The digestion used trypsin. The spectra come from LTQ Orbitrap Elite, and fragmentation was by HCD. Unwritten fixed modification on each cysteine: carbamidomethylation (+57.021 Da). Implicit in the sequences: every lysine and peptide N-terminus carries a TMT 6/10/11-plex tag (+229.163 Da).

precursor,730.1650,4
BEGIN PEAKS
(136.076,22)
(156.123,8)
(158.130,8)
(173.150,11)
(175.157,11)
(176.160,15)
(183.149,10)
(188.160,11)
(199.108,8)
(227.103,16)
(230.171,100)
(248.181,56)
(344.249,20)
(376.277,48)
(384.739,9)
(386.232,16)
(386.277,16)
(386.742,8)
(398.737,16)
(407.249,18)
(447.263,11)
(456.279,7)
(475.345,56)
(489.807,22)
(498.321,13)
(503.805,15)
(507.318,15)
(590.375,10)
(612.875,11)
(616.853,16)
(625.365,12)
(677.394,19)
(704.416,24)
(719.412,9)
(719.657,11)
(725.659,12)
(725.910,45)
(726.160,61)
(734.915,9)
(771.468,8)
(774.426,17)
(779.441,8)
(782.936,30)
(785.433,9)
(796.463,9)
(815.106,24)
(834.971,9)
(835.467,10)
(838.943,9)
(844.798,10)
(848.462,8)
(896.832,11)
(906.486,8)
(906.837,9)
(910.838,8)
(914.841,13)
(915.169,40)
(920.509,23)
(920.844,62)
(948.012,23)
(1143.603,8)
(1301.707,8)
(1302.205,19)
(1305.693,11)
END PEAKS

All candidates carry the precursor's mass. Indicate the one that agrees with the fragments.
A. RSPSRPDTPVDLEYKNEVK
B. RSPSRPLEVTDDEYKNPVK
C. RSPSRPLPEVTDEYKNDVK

Answer: C
Tally of matched b and y ions: 6 for A, 8 for B and 15 for C.

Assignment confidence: 99%
What each peak is: immonium Y = 136.08, internal PE-CO = 199.11, internal PE = 227.10, whole tag = 230.17, y1+ = 376.28, b5-NH3++ = 398.74, b5++ = 407.25, b6-NH3++ = 447.26, b2-NH3+ = 456.28, y2+ = 475.35, b7-NH3++ = 503.81, y3+ = 590.38, y6++ = 612.88, b9-NH3++ = 616.85, b9++ = 625.37, y7++ = 677.39, y4+ = 704.42, p-H2O++++ = 725.66, p-NH3++++ = 725.91, p-NH3++++ iso1 = 726.16, y8++ = 734.92, b12-NH3++ = 774.43, b12++ = 782.94, y9++ = 785.43, b5-NH3+ = 796.46, b17+++ = 815.11, y10++ = 834.97, y10++ iso1 = 835.47, b13-NH3++ = 838.94, y18+++ = 844.80, y12++ = 948.01